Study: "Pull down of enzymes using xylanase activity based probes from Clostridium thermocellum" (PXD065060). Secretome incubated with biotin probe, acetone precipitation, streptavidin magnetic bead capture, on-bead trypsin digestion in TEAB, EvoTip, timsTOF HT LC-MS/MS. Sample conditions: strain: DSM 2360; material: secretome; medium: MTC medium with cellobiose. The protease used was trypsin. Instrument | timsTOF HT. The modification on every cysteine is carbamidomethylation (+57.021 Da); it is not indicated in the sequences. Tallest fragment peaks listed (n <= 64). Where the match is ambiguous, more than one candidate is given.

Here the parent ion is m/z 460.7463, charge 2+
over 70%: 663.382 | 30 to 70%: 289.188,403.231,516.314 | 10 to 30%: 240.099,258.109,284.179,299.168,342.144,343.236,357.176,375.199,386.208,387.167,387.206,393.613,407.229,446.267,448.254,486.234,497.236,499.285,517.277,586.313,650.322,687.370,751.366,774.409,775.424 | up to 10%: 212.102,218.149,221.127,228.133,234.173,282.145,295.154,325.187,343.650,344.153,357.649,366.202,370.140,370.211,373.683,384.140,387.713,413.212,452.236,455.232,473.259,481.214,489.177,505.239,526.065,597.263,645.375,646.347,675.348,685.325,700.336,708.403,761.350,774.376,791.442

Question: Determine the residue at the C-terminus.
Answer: That is lysine (K).

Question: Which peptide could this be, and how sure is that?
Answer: EQFINAAK
Match confidence: almost certain, 99%

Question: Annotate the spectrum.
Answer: {"218.149": "y2", "289.188": "y3", "403.231": "y4", "516.314": "y5", "663.382": "y6", "791.442": "y7", "258.109": "b2", "774.376": "b7", "499.285": "y5-NH3", "774.409": "y7-NH3", "387.713": "y7-NH3^2", "240.099": "b2-H2O", "387.167": "b3-H2O", "685.325": "b6-H2O", "452.236": "precursor-NH3^2", "228.133": "int. IN", "370.211": "int. INAA"}

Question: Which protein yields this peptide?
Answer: Trypsin (P00761, Sus scrofa), residues 70 to 77.